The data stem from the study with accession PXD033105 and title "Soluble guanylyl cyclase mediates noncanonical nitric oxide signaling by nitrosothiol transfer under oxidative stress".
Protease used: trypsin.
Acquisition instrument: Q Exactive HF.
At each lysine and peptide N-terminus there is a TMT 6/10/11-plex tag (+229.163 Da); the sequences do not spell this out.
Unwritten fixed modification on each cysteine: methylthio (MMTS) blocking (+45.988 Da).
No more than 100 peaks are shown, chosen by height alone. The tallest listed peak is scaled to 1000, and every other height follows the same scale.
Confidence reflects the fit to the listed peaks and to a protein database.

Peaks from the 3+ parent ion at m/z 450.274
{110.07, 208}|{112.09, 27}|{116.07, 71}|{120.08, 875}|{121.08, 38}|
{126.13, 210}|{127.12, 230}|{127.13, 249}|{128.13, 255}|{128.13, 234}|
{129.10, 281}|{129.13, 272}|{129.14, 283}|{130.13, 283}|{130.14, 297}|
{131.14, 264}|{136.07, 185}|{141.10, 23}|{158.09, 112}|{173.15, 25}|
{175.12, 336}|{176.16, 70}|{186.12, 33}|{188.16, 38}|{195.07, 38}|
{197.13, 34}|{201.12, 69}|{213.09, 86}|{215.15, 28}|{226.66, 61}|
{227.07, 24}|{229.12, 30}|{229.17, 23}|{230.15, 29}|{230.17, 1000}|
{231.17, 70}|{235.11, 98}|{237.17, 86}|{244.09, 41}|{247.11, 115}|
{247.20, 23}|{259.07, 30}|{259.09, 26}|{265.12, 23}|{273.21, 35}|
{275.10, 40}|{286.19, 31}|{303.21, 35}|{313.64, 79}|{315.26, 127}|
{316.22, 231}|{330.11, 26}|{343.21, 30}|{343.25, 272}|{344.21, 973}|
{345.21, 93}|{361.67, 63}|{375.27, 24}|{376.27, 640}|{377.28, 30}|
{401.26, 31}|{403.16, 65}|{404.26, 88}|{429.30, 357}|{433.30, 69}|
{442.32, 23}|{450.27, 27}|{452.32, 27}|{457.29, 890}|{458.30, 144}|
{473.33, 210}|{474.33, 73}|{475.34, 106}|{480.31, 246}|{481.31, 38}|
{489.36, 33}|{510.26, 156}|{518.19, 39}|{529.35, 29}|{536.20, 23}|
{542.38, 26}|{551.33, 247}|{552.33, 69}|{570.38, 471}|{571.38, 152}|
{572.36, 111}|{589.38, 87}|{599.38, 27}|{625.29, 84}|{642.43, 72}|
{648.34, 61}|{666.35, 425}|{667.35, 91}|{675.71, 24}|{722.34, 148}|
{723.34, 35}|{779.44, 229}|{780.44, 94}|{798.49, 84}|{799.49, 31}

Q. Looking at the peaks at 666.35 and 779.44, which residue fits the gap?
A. Here the gap is 113.09, a match for leucine or isoleucine (L/I) with its residue mass of 113.08.

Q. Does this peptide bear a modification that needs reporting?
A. No reportable modification.

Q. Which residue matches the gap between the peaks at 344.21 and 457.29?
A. Delta = 113.08; match: leucine or isoleucine (L/I) (residue mass 113.08).

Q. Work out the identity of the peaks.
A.
* 112.09 = imm. R-17
* 126.13 = reporter ion
* 127.12 = reporter ion
* 127.13 = reporter ion
* 128.13 = reporter ion
* 128.13 = reporter ion
* 129.13 = reporter ion
* 129.14 = reporter ion
* 130.13 = reporter ion
* 130.14 = reporter ion
* 131.14 = reporter ion
* 136.07 = imm. Y
* 158.09 = y1-17
* 175.12 = y1
* 230.17 = cleaved tag
* 231.17 = cleaved tag iso1
* 316.22 = a1
* 344.21 = b1
* 345.21 = b1 iso1
* 429.30 = a2
* 450.27 = precursor^3
* 457.29 = b2
* 458.30 = b2 iso1
* 542.38 = a3
* 570.38 = b3
* 571.38 = b3 iso1
* 648.34 = y5-18
* 666.35 = y5
* 667.35 = y5 iso1
* 779.44 = y6
* 780.44 = y6 iso1

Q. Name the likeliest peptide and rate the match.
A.
* NLILTYNLR [0.95]

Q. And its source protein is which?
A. Voltage-gated delayed rectifier potassium channel KCNH1 (Kcnh1, Q60603, Mus musculus), residues 694 to 702 (not unique: other genes encoding it, 1).

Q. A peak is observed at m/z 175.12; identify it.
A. Ion: y1. m/z: 175.12. Corresponds to the last residue (R), charge 1+.

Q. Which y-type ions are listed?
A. y1, y5 and y6.